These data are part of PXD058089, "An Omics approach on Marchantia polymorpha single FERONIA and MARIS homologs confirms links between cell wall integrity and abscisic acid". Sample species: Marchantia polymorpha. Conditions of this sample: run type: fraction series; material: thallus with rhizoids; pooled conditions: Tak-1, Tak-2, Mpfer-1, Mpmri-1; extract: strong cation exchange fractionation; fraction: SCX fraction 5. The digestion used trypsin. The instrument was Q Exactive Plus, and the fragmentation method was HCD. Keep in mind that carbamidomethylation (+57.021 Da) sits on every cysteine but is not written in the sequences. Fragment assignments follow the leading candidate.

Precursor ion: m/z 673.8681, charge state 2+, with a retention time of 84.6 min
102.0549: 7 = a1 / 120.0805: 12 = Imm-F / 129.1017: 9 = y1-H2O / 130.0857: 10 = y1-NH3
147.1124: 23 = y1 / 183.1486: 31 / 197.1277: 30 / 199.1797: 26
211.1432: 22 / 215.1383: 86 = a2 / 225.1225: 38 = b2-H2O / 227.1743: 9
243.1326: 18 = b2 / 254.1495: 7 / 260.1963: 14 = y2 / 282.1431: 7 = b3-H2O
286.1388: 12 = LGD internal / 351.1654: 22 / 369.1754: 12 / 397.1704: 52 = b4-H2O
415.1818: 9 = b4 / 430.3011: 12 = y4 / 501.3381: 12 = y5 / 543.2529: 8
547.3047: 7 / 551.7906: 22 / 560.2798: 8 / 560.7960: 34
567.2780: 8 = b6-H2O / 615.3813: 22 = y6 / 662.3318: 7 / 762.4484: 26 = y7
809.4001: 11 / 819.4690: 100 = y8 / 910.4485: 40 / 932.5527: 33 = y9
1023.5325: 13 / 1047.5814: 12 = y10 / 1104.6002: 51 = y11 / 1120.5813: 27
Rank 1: ELGDLGFNAGLIK
Posterior probability: 99%
Modifications: none
Chemical formula: C61H99N15O19
Theoretical neutral mass: 1345.7242 Da
Error: -1.9 ppm
Bonds covered: 10 of 12
Measured neutral mass: 1345.722 Da
Residues the ladder does not order: E1-L2, G10-L11
Likely also present: ILPLTFDASLEK (2+), giving b2 227.17, y5 547.30, y6 662.33, y7 809.40, y8 910.45, y9 1023.53, y10 1120.58